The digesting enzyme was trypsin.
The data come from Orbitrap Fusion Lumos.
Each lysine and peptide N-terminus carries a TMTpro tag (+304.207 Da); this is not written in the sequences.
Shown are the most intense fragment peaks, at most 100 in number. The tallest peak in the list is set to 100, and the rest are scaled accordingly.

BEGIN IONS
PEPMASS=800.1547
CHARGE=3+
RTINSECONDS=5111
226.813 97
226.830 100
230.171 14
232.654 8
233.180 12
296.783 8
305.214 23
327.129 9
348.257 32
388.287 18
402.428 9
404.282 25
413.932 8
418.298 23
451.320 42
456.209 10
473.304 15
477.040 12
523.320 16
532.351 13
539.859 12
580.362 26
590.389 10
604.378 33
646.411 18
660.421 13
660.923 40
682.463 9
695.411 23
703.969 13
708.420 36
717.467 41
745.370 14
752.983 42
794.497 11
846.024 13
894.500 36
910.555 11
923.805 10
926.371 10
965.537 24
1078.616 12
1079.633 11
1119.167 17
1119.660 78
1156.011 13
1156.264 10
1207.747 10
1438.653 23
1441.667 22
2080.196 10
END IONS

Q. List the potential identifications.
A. VLEKELLAWQEK
Assignment confidence: firm, 99%

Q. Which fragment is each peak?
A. 451.320 = y1, 580.362 = y2, 708.420 = y3, 894.500 = y4, 965.537 = y5, 1078.616 = y6, 404.282 = b1, 646.411 = b3, 539.859 = b4++, 1207.747 = b5, 604.378 = b5++, 660.923 = b6++, 717.467 = b7++, 752.983 = b8++, 846.024 = b9++, 305.214 = tag ion

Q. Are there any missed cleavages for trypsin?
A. 1; cleavage was missed after K4.

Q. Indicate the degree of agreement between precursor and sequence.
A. The theoretical m/z is 800.1557, which gives an error of -1.3 ppm.

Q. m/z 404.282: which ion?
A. The annotation at m/z 404.282 is b1, which stands for the first residue (V), charge 1+.